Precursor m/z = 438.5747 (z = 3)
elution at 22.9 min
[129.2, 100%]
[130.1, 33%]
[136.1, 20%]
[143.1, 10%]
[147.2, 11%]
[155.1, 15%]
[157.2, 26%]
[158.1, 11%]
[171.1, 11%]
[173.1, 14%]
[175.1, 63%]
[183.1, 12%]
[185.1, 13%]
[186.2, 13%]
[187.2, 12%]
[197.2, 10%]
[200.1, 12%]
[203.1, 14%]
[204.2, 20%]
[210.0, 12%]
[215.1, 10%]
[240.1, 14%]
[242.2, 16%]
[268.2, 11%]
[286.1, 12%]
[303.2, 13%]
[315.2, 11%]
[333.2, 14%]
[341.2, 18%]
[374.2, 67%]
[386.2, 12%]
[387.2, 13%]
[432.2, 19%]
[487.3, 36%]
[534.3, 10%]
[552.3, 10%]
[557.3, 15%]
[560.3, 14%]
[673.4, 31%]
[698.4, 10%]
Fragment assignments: 175.1 -> y1 +R | 303.2 -> y2 +Q | 374.2 -> y3 +A | 487.3 -> y4 +I | 557.3 -> y9^2 | 183.1 -> b2-H2O | 173.1 -> a2
Matches:
* EAIKQEQIAQR (0.99)
Modifications: none
Elemental formula: C55H96N18O19
Theoretical neutral mass: 1312.7099 Da
Explained intensity: 28%
Bond coverage: 5 of 10
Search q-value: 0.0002
Source protein: RIB43A-like with coiled-coils protein 2 (AB1Y20_023258, A0AB34JCN4)
Species: Prymnesium parvum
Neutral mass: 1312.702 Da

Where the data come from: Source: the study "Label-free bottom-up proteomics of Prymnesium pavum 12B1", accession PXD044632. Sample species: Prymnesium parvum. Sample conditions: strain: 12B1; material: lyophilized cell pellet; extract: tryptic peptides (urea/SDS lysate). Peptides were generated by digestion with trypsin. Mass spectrometer Orbitrap Fusion, fragmentation HCD. The fragment scans are low resolution (about ±0.5 m/z).